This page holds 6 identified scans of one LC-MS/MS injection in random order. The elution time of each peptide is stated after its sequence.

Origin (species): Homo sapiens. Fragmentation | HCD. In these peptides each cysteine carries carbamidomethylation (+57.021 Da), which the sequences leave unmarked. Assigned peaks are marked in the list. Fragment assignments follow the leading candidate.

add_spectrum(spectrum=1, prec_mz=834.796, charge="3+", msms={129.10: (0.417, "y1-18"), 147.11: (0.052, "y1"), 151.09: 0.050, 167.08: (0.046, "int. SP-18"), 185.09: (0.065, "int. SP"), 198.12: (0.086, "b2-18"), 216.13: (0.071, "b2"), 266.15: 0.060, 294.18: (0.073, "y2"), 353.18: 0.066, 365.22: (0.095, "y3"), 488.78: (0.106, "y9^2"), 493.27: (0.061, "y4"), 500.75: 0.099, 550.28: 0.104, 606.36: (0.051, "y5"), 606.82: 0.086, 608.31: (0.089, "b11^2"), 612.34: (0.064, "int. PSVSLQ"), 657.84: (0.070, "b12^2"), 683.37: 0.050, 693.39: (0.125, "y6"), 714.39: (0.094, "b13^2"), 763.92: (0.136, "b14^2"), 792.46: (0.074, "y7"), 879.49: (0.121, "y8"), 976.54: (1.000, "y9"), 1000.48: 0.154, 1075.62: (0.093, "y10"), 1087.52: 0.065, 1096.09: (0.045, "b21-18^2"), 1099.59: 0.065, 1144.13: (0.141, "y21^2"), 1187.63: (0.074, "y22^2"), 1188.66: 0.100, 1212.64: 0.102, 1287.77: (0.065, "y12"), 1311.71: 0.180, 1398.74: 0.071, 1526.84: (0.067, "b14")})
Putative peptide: KSPSSFNRPVDVLVPSVSLQAFK, almost certain, 99%
Eluted at 49.6 min

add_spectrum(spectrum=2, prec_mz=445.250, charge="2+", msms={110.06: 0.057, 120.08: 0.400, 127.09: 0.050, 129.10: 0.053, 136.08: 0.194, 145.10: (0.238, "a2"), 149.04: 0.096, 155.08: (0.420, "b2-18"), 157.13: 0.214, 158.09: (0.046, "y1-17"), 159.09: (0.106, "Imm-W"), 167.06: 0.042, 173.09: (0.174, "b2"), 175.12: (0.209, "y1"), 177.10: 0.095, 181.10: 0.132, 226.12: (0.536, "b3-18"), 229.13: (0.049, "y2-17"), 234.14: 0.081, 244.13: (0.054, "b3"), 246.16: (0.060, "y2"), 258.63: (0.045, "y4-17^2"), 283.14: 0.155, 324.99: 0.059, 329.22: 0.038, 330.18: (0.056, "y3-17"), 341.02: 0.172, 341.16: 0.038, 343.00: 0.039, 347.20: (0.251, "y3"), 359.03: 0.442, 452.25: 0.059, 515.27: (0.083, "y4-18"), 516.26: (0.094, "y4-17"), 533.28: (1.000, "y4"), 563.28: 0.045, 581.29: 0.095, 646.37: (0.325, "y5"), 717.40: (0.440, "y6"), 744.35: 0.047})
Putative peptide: ATAIWTAR, almost certain, 99%
Eluted at 36.1 min

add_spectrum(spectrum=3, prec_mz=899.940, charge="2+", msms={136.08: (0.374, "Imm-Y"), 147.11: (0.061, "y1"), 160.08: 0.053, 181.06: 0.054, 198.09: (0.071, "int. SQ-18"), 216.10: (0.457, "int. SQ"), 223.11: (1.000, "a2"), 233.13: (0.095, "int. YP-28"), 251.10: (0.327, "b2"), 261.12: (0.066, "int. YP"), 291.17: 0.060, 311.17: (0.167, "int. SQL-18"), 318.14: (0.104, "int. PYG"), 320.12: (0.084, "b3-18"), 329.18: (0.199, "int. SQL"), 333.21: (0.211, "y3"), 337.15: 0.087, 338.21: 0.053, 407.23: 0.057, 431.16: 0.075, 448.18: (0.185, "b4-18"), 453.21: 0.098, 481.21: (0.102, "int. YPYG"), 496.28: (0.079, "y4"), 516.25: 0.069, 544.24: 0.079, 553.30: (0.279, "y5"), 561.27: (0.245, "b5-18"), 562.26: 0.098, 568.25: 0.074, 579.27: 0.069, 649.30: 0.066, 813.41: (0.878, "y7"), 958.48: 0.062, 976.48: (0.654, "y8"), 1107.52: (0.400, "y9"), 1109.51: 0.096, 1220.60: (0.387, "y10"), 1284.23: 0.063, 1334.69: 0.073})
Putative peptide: SYSQLLMYPYGYSVK, almost certain, 99%
Eluted at 49.6 min

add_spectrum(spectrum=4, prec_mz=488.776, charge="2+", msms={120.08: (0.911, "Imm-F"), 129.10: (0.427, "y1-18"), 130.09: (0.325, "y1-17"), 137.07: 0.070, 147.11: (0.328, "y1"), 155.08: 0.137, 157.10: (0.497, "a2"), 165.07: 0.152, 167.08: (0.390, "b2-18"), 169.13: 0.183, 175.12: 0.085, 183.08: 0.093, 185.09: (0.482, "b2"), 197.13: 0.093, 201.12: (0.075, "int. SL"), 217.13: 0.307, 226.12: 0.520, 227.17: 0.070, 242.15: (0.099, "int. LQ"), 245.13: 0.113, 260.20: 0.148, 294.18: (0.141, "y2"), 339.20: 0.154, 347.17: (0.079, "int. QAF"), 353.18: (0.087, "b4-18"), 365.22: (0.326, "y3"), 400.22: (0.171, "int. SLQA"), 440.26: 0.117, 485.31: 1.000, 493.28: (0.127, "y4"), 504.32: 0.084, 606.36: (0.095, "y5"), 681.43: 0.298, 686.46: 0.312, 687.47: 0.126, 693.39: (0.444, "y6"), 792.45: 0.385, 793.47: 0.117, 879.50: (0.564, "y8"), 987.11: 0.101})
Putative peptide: PSVSLQAFK, almost certain, 99%
Eluted at 51.4 min

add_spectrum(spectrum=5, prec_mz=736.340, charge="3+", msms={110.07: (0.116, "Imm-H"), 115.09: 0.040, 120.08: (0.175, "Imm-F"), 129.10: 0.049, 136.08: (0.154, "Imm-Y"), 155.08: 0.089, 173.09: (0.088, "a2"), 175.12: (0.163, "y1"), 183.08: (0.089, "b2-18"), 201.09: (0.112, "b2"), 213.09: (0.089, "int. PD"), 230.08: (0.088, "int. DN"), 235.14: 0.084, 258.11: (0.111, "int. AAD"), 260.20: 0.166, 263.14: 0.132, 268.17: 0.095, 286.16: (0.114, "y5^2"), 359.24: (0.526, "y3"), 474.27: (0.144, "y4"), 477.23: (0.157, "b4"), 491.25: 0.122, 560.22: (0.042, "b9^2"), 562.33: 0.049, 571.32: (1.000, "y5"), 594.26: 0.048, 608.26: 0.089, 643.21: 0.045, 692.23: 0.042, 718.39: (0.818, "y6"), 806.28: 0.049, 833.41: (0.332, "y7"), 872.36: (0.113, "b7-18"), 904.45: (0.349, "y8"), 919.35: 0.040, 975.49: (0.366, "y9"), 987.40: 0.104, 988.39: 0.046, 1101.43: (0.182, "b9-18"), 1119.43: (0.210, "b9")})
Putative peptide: EAIYHEM(ox)DNIAADFPDLAR, almost certain, 99%
Eluted at 47.6 min

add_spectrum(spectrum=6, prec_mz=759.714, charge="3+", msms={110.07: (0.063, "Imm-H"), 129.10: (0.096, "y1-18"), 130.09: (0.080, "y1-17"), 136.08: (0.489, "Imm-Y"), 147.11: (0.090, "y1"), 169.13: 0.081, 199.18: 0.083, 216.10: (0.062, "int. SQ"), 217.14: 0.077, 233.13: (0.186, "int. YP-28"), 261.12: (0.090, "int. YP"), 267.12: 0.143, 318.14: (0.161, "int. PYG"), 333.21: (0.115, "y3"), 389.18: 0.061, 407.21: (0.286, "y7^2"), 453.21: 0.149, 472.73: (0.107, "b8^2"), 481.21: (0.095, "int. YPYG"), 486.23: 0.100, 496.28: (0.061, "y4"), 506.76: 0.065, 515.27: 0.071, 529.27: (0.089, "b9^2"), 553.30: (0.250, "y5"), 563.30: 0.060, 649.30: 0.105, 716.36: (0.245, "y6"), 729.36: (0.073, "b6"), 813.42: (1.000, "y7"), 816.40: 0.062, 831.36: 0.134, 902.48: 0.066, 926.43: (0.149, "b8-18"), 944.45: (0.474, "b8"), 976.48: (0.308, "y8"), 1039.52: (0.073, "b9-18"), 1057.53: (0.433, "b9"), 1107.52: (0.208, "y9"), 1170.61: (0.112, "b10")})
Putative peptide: IDLHSYSQLLMYPYGYSVK, almost certain, 99%
Eluted at 54.0 min